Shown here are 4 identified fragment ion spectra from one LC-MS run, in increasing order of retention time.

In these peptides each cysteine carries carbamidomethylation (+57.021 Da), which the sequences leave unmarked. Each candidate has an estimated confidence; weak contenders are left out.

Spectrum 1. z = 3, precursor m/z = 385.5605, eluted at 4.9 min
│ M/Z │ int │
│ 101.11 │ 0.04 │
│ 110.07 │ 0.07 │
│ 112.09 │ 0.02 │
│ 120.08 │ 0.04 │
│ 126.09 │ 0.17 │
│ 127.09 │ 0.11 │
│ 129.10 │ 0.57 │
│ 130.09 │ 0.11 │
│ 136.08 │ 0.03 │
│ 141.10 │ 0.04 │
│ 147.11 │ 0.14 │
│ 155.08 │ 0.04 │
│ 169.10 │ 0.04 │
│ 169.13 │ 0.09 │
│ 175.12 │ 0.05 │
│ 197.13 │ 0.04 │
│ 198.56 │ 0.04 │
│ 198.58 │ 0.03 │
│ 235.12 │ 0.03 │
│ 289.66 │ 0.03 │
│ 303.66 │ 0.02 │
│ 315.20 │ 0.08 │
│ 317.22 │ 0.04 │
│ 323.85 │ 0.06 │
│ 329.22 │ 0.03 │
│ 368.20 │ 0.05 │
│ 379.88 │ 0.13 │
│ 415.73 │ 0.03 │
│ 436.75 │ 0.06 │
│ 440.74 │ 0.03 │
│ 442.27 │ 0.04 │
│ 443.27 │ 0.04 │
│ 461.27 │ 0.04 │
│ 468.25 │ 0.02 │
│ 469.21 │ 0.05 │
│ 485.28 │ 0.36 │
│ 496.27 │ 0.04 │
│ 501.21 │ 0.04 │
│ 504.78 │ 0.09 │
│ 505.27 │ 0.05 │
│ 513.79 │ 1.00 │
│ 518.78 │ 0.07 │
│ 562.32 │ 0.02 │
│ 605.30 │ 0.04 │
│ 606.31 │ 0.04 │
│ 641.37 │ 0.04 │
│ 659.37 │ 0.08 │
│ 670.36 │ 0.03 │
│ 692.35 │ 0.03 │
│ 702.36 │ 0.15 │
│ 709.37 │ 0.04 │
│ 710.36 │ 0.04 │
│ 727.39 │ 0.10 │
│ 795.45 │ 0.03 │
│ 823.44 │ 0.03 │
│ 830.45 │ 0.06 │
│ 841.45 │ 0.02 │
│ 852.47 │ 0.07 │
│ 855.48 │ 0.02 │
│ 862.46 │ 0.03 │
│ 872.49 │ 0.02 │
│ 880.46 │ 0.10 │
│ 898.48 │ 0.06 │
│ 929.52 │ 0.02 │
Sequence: KPVKPHSSFK (confident)
Theoretical neutral mass: 1153.6608 Da
Species: Homo sapiens
Neutral mass: 1153.660 Da
Ion assignments:
147.11: y1+
468.25: y4+
605.30: y5+
702.36: y6+
830.45: y7+
415.73: y7++
929.52: y8+
513.79: y9++
504.78: b9++
129.10: y1-H2O+
130.09: y1-NH3+
505.27: y9-NH3++
496.27: b9-NH3++
101.11: a1+
379.88: p-NH3+++
110.07: immonium H
120.08: immonium F

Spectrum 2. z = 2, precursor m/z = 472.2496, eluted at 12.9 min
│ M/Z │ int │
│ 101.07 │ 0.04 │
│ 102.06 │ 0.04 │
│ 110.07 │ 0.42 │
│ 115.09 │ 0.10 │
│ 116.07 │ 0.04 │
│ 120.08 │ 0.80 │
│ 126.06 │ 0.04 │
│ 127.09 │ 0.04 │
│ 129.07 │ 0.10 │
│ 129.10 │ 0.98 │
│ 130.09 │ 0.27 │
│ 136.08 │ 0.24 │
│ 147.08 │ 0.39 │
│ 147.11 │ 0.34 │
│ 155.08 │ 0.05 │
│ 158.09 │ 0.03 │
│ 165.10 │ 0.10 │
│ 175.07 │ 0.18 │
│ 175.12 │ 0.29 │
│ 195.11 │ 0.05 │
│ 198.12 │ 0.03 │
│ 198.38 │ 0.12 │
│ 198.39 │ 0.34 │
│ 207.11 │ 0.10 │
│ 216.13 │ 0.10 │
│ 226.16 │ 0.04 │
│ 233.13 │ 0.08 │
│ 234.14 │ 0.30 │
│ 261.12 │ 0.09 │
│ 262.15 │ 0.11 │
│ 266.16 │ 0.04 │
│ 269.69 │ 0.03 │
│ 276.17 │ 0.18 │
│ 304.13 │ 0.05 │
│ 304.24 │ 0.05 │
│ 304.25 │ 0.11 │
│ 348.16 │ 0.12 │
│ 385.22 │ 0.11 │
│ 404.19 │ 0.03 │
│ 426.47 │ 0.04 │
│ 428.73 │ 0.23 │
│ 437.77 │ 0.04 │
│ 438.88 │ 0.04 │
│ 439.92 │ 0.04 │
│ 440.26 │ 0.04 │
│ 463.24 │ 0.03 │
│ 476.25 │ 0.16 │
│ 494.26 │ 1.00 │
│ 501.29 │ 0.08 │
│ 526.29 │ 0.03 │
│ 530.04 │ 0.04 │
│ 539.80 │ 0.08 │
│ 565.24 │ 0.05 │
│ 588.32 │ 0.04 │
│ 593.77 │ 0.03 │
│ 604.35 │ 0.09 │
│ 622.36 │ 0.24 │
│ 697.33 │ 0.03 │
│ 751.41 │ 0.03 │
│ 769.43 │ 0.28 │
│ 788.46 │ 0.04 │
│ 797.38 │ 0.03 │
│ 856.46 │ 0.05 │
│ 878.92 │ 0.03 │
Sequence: SSFKPYSK (confident)
Theoretical neutral mass: 942.4811 Da
Neutral mass: 942.485 Da
Ion assignments:
147.11: y1+
234.14: y2+
494.26: y4+
622.36: y5+
769.43: y6+
385.22: y6++
856.46: y7+
428.73: y7++
175.07: b2+
797.38: b7+
129.10: y1-H2O+
130.09: y1-NH3+
216.13: y2-H2O+
476.25: y4-H2O+
604.35: y5-H2O+
751.41: y6-H2O+
304.13: b3-H2O+
147.08: a2+
463.24: p-H2O++
226.16: internal KP
233.13: internal PY-CO
261.12: internal PY
276.17: internal FK
348.16: internal PYS
120.08: immonium F
136.08: immonium Y

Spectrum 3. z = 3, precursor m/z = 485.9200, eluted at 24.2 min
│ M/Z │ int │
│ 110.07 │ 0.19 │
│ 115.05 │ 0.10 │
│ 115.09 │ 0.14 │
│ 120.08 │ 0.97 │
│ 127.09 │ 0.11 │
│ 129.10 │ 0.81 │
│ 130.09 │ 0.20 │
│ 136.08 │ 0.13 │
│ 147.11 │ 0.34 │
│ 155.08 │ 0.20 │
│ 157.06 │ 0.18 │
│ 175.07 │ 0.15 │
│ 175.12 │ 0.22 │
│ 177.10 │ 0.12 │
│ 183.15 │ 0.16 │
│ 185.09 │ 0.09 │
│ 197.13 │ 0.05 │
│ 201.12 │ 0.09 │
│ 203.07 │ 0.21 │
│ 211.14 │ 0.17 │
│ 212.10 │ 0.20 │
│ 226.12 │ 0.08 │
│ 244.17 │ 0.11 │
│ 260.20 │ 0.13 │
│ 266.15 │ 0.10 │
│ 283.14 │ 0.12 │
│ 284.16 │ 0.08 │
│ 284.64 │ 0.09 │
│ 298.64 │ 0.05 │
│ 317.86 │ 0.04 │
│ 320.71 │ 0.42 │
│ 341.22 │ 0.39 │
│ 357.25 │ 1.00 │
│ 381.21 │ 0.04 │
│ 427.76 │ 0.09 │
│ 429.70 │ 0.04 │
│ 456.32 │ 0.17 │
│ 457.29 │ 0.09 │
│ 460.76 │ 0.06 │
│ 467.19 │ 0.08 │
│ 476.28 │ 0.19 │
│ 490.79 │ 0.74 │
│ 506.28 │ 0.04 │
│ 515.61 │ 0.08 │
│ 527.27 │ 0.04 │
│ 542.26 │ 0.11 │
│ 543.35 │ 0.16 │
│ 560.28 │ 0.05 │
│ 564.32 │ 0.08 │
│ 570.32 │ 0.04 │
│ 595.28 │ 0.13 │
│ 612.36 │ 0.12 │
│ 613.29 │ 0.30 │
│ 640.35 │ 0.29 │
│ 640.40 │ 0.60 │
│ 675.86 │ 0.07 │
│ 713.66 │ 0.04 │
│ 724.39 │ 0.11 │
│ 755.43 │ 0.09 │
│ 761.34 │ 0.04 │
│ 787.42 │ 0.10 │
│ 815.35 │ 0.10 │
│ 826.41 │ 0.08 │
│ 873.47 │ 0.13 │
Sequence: SDKPNASDPSVPLK picked at isotope +1 (fairly confident)
Theoretical neutral mass: 1453.7413 Da
Species: Homo sapiens
Neutral mass: 1454.738 Da (M+1 peak)
Ion assignments:
147.11: y1+
260.20: y2+
357.25: y3+
456.32: y4+
543.35: y5+
640.40: y6+
320.71: y6++
755.43: y7+
203.07: b2+
542.26: b5+
613.29: b6+
815.35: b8+
129.10: y1-H2O+
130.09: y1-NH3+
595.28: b6-H2O+
298.64: b6-NH3++
175.07: a2+
266.15: internal PSV-H2O
283.14: internal PNA
284.16: internal PSV
381.21: internal PSVP

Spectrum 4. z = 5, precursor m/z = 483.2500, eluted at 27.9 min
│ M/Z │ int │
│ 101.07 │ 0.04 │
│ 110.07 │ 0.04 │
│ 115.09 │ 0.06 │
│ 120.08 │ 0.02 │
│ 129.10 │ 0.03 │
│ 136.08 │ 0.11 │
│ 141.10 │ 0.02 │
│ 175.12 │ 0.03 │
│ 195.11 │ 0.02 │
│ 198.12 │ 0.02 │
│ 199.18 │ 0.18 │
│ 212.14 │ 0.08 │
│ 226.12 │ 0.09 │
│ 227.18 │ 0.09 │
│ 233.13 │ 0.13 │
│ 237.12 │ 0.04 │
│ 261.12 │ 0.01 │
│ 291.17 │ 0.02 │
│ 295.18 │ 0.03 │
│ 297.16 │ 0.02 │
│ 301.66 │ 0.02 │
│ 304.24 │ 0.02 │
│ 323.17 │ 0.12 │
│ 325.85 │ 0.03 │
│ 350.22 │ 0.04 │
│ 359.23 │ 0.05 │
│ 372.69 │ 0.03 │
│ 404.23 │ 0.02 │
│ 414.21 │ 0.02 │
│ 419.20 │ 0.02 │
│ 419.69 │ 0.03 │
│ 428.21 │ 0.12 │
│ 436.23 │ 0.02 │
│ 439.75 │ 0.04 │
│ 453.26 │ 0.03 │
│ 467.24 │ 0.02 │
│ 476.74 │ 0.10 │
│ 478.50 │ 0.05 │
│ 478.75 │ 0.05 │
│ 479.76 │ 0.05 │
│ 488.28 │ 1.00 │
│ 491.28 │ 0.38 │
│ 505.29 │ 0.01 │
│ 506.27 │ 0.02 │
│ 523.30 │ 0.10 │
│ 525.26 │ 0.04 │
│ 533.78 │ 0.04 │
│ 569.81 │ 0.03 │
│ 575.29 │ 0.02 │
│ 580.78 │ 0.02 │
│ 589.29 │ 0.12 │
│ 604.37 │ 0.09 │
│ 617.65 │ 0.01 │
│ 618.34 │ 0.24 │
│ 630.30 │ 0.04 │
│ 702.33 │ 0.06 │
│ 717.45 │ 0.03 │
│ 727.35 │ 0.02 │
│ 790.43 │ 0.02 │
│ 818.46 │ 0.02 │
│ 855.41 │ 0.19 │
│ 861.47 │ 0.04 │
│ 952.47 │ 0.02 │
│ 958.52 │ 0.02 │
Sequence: KHNSYPQPPQPYPAQRPPGPR (fairly confident)
Theoretical neutral mass: 2411.2247 Da
Species: Homo sapiens
Neutral mass: 2411.214 Da
Ion assignments:
175.12: y1+
523.30: y5+
404.23: y7++
439.75: y8++
488.28: y9++
325.85: y9+++
569.81: y10++
618.34: y11++
467.24: b4+
630.30: b5+
727.35: b6+
855.41: b7+
428.21: b7++
952.47: b8+
476.74: b8++
525.26: b9++
589.29: b10++
506.27: y5-NH3+
790.43: y7-NH3+
861.47: y8-NH3+
958.52: y9-NH3+
479.76: y9-NH3++
419.20: b7-H2O++
419.69: b7-NH3++
580.78: b10-NH3++
195.11: internal PP
198.12: internal PQ-CO
226.12: internal PQ
233.13: internal YP-CO
261.12: internal YP
297.16: internal PAQ
323.17: internal PQP
453.26: internal PAQR
101.07: immonium Q
110.07: immonium H
136.08: immonium Y

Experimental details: The sample originates from Homo sapiens. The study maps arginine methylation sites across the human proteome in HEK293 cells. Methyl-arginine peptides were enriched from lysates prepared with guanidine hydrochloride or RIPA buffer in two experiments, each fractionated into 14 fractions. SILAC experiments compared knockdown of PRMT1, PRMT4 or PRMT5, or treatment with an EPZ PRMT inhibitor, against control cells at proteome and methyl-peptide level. Recorded for this sample: strain: HEK293; material: cells; fraction: 13. enzyme=trypsin. Fragment ions were generated by HCD.